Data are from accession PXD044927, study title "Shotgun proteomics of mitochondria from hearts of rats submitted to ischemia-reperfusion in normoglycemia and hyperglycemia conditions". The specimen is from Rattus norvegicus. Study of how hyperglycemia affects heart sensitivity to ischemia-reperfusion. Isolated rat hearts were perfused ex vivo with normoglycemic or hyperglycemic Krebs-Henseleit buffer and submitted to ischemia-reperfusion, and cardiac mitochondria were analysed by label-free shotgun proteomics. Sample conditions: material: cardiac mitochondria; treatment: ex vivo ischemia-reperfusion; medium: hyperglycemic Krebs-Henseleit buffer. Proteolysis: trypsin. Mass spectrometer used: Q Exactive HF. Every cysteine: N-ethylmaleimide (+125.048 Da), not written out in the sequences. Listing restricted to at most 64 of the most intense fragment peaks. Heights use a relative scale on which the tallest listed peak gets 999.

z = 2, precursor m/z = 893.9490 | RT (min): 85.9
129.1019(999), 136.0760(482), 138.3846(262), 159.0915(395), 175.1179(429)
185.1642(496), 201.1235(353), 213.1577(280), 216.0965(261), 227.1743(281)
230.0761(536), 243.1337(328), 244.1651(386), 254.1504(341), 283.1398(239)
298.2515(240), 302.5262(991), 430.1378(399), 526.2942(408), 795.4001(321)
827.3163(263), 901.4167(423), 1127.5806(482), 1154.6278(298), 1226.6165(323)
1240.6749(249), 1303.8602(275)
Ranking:
1. DNMSVILICFPNAPK | high, 90%
PTMs: only the fixed ones; Monoisotopic mass: 1785.8794 Da; Precursor mass error: +2.3 ppm; Share of listed intensity explained: 38%; Cleavages seen: 6 of 14; Measured neutral mass: 1785.883 Da; Order not fixed by the main ion series: D1-N2, M3-V5, C9-F10, P11-A13, P14-K15
Labelled peaks: 129.1019 y1-H2O, 230.0761 b2, 244.1651 y2, 283.1398 PNA internal, 430.1378 b4-H2O, 526.2942 y5, 901.4167 y7, 1127.5806 y9, 1240.6749 y10